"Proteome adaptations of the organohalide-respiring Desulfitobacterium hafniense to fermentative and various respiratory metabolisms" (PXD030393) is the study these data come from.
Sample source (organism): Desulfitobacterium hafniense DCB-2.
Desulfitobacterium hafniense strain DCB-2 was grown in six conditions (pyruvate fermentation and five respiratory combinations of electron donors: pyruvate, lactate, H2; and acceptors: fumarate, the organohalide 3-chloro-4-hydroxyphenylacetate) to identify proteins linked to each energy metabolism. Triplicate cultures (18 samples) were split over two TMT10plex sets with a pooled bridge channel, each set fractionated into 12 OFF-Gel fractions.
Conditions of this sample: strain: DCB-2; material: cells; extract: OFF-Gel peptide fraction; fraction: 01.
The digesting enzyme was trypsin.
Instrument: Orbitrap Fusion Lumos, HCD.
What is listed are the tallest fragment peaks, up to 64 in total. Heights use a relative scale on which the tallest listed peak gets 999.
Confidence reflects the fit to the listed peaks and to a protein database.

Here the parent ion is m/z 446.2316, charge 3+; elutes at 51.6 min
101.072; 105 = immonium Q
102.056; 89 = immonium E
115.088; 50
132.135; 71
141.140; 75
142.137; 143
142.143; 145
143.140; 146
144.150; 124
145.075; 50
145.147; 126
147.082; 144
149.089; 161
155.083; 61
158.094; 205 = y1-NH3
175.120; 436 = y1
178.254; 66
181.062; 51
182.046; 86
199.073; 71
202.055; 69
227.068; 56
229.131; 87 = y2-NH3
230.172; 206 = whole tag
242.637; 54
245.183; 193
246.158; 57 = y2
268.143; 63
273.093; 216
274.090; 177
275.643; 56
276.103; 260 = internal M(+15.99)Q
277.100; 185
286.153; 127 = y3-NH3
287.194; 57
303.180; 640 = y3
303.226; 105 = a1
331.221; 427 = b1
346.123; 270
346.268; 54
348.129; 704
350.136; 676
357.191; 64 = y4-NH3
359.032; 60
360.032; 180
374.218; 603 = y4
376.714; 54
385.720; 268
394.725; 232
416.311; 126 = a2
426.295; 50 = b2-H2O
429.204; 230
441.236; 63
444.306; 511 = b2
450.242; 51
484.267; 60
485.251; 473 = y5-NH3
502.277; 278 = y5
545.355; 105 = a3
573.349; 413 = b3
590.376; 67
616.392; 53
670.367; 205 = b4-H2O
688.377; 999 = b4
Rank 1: (+229.16)-TLEDM(+15.99)QAGAR
Chance of being right: 99%
Modifications: a TMT 6/10/11-plex tag on the N-terminus and oxidation on M5 | Elemental formula: C51[13C]4H94N15[15N]O20S | Mass error: +5.5 ppm | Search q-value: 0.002 | Protein: Cysteine--tRNA ligase (cysS, B8G1U2) | Species: Desulfitobacterium hafniense | Neutral mass: 1335.673 Da